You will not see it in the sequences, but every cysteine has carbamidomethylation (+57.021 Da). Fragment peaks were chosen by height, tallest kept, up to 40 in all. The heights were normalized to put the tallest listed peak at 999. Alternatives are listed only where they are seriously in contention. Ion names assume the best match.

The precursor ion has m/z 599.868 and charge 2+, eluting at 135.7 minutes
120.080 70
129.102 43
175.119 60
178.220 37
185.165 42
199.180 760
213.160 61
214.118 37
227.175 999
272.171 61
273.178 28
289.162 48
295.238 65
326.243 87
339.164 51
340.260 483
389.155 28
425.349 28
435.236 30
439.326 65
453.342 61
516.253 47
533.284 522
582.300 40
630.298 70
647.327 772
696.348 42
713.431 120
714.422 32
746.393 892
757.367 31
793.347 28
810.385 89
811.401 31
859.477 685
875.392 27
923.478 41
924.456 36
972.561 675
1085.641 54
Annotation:
m/z 227.175: b2
m/z 746.393: y7
m/z 647.327: y6
m/z 199.180: a2
m/z 859.477: y8
m/z 972.561: y9
m/z 533.284: y5
m/z 340.260: b3
m/z 326.243: LLV internal
m/z 630.298: y6-NH3
m/z 120.080: imm. F
m/z 439.326: LLLV internal
m/z 453.342: b4
m/z 213.160: LV internal
m/z 175.119: y1
m/z 1085.641: y10
m/z 289.162: y3
m/z 516.253: y5-NH3
m/z 185.165: LV-CO internal
m/z 214.118: VN internal
m/z 425.349: a4
Suggested sequence: LLLLVNPFGGR
Reliability: secure, 99%
Modified residues: none
Elemental formula: C57H95N15O13
Calculated monoisotopic mass: 1197.7234 Da
Intensity explained: 88%
Backbone bonds with an ion: 8 of 10
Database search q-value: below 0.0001
Source protein: Sphingosine kinase 2 (SPHK2, Q9NRA0)
Residues: 183-193
Species: Homo sapiens
Observed mass: 1197.721 Da
Likely co-fragmented peptide: SGTASVVCLLNNFYPR, 3+, precursor 599.97. Ions: y2 272.171, y3 435.236, y4 582.300, y5 696.348, y6 810.385, y7 923.478

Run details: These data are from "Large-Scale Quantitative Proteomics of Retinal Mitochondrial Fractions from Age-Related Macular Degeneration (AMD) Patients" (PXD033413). Species of origin: Homo sapiens. Conditions of this sample: material: retinal pigment epithelium, organelle-enriched fraction; clinical group: early AMD (Minnesota Grading System stage 2). Digested with trypsin. Acquisition was done on Orbitrap Fusion Lumos.